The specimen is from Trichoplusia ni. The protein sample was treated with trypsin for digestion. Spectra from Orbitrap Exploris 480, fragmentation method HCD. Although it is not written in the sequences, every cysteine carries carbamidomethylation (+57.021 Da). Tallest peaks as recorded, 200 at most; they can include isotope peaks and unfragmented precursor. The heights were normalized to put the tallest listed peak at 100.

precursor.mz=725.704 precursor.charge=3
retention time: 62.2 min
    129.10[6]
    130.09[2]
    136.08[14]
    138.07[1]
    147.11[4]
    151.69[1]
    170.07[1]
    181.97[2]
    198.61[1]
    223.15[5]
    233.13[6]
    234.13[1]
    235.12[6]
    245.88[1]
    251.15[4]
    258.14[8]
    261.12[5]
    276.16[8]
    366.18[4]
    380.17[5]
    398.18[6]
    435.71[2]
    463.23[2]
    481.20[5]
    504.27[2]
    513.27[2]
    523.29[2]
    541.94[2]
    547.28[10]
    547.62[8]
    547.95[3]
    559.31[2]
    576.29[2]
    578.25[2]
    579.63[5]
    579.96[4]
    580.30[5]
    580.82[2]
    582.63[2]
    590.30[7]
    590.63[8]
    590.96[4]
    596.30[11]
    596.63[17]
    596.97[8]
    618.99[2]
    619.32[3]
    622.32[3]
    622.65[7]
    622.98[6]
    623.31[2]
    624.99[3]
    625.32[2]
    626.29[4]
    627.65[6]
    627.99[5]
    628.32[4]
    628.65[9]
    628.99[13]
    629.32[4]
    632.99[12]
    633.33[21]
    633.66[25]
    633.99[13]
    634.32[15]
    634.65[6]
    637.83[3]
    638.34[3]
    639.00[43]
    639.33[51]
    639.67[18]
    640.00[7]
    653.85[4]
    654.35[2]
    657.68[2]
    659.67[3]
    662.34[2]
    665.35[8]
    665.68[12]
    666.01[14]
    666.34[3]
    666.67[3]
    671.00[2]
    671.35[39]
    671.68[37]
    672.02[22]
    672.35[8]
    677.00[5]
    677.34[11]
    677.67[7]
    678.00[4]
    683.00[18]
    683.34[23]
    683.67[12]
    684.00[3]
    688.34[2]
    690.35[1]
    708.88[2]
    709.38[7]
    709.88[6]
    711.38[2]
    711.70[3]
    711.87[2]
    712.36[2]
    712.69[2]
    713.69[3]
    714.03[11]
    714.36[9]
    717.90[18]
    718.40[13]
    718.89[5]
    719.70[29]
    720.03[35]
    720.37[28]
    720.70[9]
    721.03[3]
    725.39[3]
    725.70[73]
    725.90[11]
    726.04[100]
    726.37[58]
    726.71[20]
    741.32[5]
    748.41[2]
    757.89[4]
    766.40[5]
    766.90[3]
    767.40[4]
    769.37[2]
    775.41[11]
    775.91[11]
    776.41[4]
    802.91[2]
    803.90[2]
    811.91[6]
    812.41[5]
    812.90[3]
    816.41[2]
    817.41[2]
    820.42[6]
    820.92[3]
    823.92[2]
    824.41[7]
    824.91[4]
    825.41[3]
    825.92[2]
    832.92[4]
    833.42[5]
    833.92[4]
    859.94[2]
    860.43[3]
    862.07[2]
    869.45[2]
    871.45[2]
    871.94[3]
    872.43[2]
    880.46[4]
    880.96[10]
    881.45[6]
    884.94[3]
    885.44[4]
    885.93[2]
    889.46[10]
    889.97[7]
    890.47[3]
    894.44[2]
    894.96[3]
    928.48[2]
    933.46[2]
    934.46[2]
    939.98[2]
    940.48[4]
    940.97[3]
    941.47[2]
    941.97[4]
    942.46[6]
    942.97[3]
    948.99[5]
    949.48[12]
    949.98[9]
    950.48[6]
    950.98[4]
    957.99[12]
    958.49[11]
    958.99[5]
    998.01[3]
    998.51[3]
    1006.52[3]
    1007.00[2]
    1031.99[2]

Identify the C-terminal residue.
Lysine, K.

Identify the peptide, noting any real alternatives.
YPHIDDYRRAVRELDEK
How sure: 99%
Competing matches: none

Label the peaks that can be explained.
726.04 (precursor^3 13C), 725.70 (precursor^3), 726.37 (precursor^3 13C2), 639.33 (y15^3 13C), 639.00 (y15^3), 671.35 (y16^3), 671.68 (y16^3 13C), 720.03 (precursor-H2O^3 13C), 719.70 (precursor-H2O^3), 720.37 (precursor-H2O^3 13C2), 672.02 (y16^3 13C2), 726.71 (precursor^3 13C3), 639.67 (y15^3 13C2), 717.90 (y11^2), 136.08 (Imm-Y), 718.40 (y11^2 13C), 949.48 (y15-NH3^2), 957.99 (y15^2), 775.91 (y12^2 13C), 958.49 (y15^2 13C), 775.41 (y12^2), 880.96 (y14-NH3^2), 889.46 (y14^2), 720.70 (precursor-H2O^3 13C3), 949.98 (y15-NH3^2 13C), 672.35 (y16^3 13C3), 276.16 (y2), 258.14 (y2-H2O), 640.00 (y15^3 13C3), 824.41 (y13-NH3^2), 709.38 (y11-NH3^2), 889.97 (y14^2 13C), 942.46 (b15-NH3^2 13C), 129.10 (y1-H2O), 233.13 (a2), 398.18 (b3), 950.48 (y15-NH3^2 13C2), 709.88 (y11-NH3^2 13C), 380.17 (b3-H2O), 766.40 (y12-H2O^2), 741.32 (b6), 948.99 (y15-H2O^2), 833.42 (y13^2 13C), 958.99 (y15^2 13C2), 718.89 (y11^2 13C2), 261.12 (b2), 481.20 (int. HIDD), 776.41 (y12^2 13C2), 366.18 (int. HID), 941.97 (b15-NH3^2), 626.29 (b5), 767.40 (y12-H2O^2 13C2), 147.11 (y1), 833.92 (y13^2 13C2), 832.92 (y13^2), 824.91 (y13-NH3^2 13C), 880.46 (y14-H2O^2), 950.98 (y15-NH3^2 13C3), 766.90 (y12-H2O^2 13C), 890.47 (y14^2 13C2), 1006.52 (y16^2), 998.51 (y16-NH3^2 13C), 942.97 (b15-NH3^2 13C2), 998.01 (y16-NH3^2), 825.41 (y13-NH3^2 13C2), 871.45 (y7-NH3), 130.09 (y1-NH3), 578.25 (int. PHIDD), 823.92 (y13-H2O^2), 708.88 (y11-H2O^2), 825.92 (y13-NH3^2 13C3), 504.27 (y4), 463.23 (int. PHID), 234.13 (a2 13C)